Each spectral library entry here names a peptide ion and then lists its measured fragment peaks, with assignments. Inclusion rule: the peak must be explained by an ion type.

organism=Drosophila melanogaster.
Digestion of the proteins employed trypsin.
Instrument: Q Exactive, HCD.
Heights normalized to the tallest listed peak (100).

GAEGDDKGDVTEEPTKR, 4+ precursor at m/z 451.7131
101.071:92 a2+,102.055:79 immonium E,112.087:5 immonium R-NH3,129.066:46 b2+,
173.128:6 internal VT-CO,175.119:43 y1+,199.109:10 internal PT,201.123:14 internal VT,
203.102:9 internal TE-CO,213.087:6 internal TE-H2O,227.102:9 internal EP,231.096:13 internal TE,
251.160:26 y4++,303.214:6 y2+,306.676:21 y5-H2O++,371.198:6 y6-H2O++,
404.260:14 y3+,430.727:18 y7++,484.285:5 y4-NH3+,501.314:100 y4+,
516.246:7 y14+++,566.285:8 y10++,612.341:8 y5-H2O+,630.356:25 y5+,
759.398:28 y6+,860.451:13 y7+
Conf.: confident

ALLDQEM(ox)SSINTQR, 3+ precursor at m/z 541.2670
101.071:26 immonium Q,102.055:13 immonium E,157.133:100 a2+,175.119:34 y1+,
185.128:49 b2+,303.178:11 y2+,373.135:9 internal DQE,404.225:20 y3+,
501.237:16 y4-NH3+,518.268:84 y4+,631.353:34 y5+,718.383:24 y6+,
787.405:8 y7-H2O+,805.414:35 y7+,888.451:8 y8-CH4SO+,1017.495:9 y9-CH4SO+
Conf.: confident

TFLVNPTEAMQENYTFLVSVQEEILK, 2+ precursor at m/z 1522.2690
101.071:25 immonium Q,120.081:34 immonium F,129.102:17 y1-H2O+,136.076:48 immonium Y,
147.113:20 y1+,171.112:13 internal PT-CO,181.097:14 internal PT-H2O,185.165:16 internal LV-CO,
187.107:12 internal VS,199.107:14 internal PT,213.159:17 internal LV,221.128:39 a2+,
249.123:96 b2+,258.108:16 internal QE,327.202:22 internal LVN,328.149:13 internal PTE,
362.207:100 b3+,373.279:14 y3+,387.149:13 internal QEE,399.185:27 internal PTEA,
444.209:19 internal SVQE,461.278:12 b4+,502.324:18 y4+,530.227:13 internal PTEAM,
557.303:11 b5-H2O+,558.291:13 b5-NH3+,575.319:11 b5+,631.362:18 y5+,
658.285:13 internal PTEAMQ,759.427:36 y6+,858.480:18 y7+,945.522:91 y8+,
1044.599:28 y9+,1157.682:31 y10+,1226.604:11 y21-NH3++,1304.721:16 y11+,
1405.772:19 y12+,2071.014:11 y17+
Conf.: confident